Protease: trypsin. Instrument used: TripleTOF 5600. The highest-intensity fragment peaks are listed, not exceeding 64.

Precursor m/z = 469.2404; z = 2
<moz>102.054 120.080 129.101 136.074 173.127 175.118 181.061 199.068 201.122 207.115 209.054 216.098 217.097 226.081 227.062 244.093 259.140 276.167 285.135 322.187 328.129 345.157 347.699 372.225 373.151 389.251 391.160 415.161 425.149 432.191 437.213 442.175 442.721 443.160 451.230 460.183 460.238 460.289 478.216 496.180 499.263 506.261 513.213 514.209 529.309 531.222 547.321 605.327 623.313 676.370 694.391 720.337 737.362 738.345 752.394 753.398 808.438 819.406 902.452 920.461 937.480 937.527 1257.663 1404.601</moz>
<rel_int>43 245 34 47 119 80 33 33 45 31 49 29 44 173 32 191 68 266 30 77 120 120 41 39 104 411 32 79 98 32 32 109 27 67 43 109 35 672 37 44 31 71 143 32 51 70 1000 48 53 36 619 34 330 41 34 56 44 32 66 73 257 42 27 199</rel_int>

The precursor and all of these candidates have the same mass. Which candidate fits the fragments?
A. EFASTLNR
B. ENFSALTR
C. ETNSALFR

ENFSALTR, listed as B.

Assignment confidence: 0.99
Explained peaks: 547.321 is y5, 460.289 is y4, 694.391 is y6, 389.251 is y3, 276.167 is y2, 937.480 is precursor, 120.080 is imm(F), 244.093 is b2, 226.081 is b2-H2O, 460.183 is b4-H2O, 373.151 is b3-H2O, 175.118 is y1, 531.222 is b5-H2O, 259.140 is y2-NH3, 529.309 is y5-H2O, 808.438 is y7, 102.054 is a1, 347.699 is y6++, 372.225 is y3-NH3, 460.238 is precursor-H2O++, 391.160 is b3, 216.098 is a2